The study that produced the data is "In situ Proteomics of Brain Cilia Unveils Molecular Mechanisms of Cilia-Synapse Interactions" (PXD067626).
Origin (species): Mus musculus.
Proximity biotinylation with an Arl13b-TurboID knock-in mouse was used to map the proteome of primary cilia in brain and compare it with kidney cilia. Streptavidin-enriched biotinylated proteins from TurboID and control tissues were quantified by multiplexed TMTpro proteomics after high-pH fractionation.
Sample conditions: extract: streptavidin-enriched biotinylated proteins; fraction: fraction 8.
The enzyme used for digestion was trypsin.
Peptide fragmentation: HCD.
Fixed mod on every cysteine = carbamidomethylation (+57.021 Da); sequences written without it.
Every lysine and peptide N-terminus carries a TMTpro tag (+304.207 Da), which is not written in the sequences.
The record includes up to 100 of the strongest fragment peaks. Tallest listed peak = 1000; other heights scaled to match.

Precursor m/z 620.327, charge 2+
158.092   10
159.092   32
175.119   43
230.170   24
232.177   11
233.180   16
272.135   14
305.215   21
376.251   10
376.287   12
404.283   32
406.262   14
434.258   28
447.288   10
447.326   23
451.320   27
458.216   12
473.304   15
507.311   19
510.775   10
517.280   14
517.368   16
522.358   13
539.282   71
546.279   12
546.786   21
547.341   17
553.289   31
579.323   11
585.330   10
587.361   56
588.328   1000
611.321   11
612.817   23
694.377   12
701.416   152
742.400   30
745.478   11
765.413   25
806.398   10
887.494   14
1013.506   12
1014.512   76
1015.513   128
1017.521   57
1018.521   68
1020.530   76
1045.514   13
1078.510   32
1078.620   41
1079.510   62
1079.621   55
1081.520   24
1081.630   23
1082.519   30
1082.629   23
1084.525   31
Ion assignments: 588.33 [precursor-CH4SO^2]; 701.42 [b4-CH4SO]; 175.12 [y1]; 159.09 [immonium W]; 742.40 [y6-CH4SO]; 434.26 [b1]; 765.41 [b4]; 305.22 [intact tag]; 547.34 [b2]; 272.14 [y2-NH3]; 887.49 [b5-CH4SO]; 406.26 [a1]; 694.38 [b3]; 458.22 [y3-NH3]; 546.28 [y4]; 611.32 [precursor-H2O^2]; 158.09 [y1-NH3]; 806.40 [y6]
Possible peptides: {"ELM(ox)AWNR": "90%"}
Molecular formula: C48[13C]7H87N13[15N]2O15S
Matched intensity: 54%
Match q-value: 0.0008
From protein: Small ribosomal subunit protein mS26 (Mrps26, Q80ZS3)
Position in protein: 104-110